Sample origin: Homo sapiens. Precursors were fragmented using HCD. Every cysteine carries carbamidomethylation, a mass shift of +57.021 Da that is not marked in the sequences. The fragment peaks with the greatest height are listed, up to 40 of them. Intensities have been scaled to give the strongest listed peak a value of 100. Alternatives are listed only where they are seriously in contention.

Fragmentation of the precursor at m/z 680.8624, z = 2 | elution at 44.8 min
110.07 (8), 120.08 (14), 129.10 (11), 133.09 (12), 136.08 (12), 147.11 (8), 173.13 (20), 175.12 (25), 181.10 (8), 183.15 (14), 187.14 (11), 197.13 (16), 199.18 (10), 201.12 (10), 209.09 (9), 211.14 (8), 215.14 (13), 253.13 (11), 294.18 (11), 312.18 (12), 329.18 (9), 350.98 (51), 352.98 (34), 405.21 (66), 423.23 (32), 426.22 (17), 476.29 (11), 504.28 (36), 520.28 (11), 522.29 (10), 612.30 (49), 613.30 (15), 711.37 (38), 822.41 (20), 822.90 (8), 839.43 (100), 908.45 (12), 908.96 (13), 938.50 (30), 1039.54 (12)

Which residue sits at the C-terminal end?
Arginine, R.

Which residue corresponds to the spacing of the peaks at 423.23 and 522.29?
The difference is 99.06, which corresponds to valine (V), residue mass 99.07.

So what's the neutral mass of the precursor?
1359.710 Da [(m/z − 1.00728) × 2].

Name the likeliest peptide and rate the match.
(-17.03)-QPITVQVWNHR
Match confidence: 99%

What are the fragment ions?
175.12 y1
312.18 y2
426.22 y3
612.30 y4
711.37 y5
839.43 y6
938.50 y7
1039.54 y8
520.28 y8 2+
209.09 b2
423.23 b4
522.29 b5
822.41 y6-NH3
405.21 b4-H2O
504.28 b5-H2O
181.10 a2
294.18 a3
173.13 int TV-CO
183.15 int PI-CO
187.14 int IT-CO
197.13 int IT-H2O
201.12 int TV
211.14 int PI
215.14 int IT
329.18 int TVQ
110.07 immonium H

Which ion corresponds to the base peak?
Assignment for m/z 839.43: y6, i.e. the last 6 residues (QVWNHR), charge 1+.

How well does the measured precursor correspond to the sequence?
Computed m/z 680.8597, giving +4.0 ppm error.

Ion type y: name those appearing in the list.
y1, y2, y3, y4, y5, y6, y7 and y8.